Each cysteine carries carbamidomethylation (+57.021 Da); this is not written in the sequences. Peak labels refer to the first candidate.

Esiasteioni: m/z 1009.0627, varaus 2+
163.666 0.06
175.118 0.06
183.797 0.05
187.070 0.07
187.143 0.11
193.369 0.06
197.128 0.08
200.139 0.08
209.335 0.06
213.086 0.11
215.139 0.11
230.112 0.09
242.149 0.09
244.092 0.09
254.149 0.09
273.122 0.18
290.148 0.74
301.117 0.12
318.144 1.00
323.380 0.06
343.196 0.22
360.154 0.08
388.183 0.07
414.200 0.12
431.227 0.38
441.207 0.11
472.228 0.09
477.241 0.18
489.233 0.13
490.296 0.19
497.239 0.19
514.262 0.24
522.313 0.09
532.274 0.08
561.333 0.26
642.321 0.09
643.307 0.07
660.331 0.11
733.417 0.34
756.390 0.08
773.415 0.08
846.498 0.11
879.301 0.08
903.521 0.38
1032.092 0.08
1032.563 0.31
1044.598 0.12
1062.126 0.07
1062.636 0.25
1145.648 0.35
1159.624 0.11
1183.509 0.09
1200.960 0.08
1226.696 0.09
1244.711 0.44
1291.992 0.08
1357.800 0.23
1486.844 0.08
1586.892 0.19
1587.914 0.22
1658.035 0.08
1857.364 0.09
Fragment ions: int EG = 187.070, int LT-CO = 187.143, int LT-H2O = 197.128, int LT = 215.139, int TQ = 230.112, int QI = 242.149, a2 = 290.148, b2-NH3 = 301.117, b2 = 318.144, int LTQ = 343.196, b3-NH3 = 414.200, b3 = 431.227, y5 = 490.296, b4-H2O = 514.262, b4 = 532.274, y6 = 561.333, b5-H2O = 642.321, b5-NH3 = 643.307, b5 = 660.331, y8 = 733.417, b6-NH3 = 756.390, b6 = 773.415, y9 = 846.498, y10 = 903.521, y11 = 1032.563, y12 = 1145.648, y13-H2O = 1226.696, y13 = 1244.711, y14 = 1357.800, y16 = 1586.892
Call: [+26.0157]-QYLTQIVIEGITAAGGTKK, 85%
Matched intensity: 68%
Bonds covered: 12 of 18
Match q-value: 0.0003
Source protein: Large ribosomal subunit protein bL21 (rplU, A5FJP5)
Location: 91-109
Precursor neutral mass: 2016.111 Da
Order taken from the database: Q1-Y2, T12-A13, G15-K19

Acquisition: Species: Flavobacterium johnsoniae UW101. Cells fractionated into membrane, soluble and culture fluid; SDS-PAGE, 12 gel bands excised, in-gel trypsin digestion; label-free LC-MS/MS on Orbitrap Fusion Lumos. Recorded for this sample: strain: UW101; material: soluble fraction; extract: SDS-PAGE gel bands, trypsin digest. The proteins were cleaved with trypsin. Run on Orbitrap Fusion Lumos.